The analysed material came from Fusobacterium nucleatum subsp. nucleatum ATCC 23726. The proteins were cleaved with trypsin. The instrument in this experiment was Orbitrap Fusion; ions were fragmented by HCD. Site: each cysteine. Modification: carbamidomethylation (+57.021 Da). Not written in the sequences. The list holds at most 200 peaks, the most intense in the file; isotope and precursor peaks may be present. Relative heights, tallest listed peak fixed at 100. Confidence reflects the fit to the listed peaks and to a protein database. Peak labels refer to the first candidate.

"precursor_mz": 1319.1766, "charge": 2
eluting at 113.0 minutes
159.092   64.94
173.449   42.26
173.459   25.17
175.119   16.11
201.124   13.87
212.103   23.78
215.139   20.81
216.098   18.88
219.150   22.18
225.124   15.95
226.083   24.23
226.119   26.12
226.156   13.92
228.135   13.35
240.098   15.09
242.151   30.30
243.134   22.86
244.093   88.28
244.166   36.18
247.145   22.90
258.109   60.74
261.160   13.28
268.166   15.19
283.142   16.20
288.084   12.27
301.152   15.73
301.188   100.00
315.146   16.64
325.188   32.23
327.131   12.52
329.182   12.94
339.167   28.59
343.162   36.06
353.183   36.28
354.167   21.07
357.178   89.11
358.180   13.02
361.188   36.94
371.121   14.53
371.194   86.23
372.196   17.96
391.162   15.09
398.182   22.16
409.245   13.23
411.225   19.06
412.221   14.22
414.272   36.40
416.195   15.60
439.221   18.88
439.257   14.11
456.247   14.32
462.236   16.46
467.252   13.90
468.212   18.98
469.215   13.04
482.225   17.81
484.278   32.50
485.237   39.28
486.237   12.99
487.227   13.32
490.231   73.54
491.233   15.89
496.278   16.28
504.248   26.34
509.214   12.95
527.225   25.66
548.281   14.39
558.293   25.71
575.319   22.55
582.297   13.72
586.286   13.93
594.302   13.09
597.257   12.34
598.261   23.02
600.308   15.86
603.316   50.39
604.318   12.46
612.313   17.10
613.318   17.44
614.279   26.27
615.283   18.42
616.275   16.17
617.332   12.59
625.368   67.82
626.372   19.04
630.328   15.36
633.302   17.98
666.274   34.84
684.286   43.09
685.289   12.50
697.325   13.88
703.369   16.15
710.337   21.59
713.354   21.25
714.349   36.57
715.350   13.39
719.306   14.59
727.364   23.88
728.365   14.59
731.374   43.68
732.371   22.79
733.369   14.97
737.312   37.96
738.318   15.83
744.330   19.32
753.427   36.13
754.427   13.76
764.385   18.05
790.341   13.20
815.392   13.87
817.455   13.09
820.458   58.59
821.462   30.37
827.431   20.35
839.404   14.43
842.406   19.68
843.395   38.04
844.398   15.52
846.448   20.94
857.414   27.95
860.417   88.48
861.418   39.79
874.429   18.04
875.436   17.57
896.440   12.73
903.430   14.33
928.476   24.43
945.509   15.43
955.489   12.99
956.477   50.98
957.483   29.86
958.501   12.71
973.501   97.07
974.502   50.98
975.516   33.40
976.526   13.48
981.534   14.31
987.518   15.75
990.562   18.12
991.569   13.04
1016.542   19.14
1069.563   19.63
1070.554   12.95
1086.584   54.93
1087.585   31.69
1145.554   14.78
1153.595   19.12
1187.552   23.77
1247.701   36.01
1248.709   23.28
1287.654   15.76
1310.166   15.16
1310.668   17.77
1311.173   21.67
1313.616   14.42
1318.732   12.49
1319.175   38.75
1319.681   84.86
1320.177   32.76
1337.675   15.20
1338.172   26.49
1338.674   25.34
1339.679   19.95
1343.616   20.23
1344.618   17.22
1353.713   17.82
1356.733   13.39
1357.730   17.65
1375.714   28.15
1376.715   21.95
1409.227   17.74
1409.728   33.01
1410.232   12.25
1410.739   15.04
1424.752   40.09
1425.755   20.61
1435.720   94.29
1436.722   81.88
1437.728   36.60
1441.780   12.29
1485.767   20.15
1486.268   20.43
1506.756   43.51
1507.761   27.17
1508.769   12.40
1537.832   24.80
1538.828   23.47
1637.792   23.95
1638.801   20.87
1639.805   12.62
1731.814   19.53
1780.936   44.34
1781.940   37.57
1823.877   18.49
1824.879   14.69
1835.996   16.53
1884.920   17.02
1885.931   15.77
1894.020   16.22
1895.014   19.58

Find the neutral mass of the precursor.
The expression (m/z − 1.00728) × 2 evaluates to 2636.339 Da.

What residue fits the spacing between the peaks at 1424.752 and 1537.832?
The spacing comes out at 113.080. That corresponds to leucine or isoleucine (L/I), residue mass 113.084.

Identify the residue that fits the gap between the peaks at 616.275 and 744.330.
Delta = 128.055; match: glutamine (Q) (residue mass 128.059).

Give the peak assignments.
244.17 y2 +PK, 301.19 y3 +G, 414.27 y4 +I, 625.37 y6 +PN, 753.43 y8 +GA, 1153.60 y11 +RED, 1353.71 y13 +TV, 1424.75 y14 +A, 1537.83 y15 +I, 1780.94 y17 +GW, 1894.02 y18 +L, 258.11 b3 +EGA, 616.28 b6 +WTA, 744.33 b7 +Q, 857.41 b8 +L, 1884.92 b17, 226.16 y2-H2O, 240.10 b3-H2O, 527.23 b5-H2O, 598.26 b6-H2O, 839.40 b8-H2O, 1310.17 prec-H2O(2+), 1319.18 prec(2+), 226.12 GAP internal, 244.09 DGA internal, 268.17 IGP internal, 283.14 APN internal, 301.15 TAQ internal, 315.15 GAW internal, 325.19 PNI internal, 416.20 GAWT internal, 159.09 immonium W, 626.37 y6+i, 754.43 y8+i, 1310.67 prec-H2O(2+)+i, 1311.17 prec-H2O(2+)+2i, 1319.68 prec(2+)+i, 1320.18 prec(2+)+2i, 1425.76 y14+i, 1538.83 y15+i, 1781.94 y17+i, 1885.93 b17+i, 1895.01 y18+i

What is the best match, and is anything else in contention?
EGAWTAQLGWIATVREDGAPNIGPK
Reliability: almost certain, 99%

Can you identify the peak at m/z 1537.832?
Assignment for m/z 1537.832: y15, i.e. the last 15 residues (IATVREDGAPNIGPK), charge 1+.

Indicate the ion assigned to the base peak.
m/z 301.188 is due to y3, that is, the last 3 residues (GPK), charge 1+.

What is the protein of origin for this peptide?
Pyridoxamine 5'-phosphate oxidase family protein (pdxH2, D5RCF9), residues 18 to 42.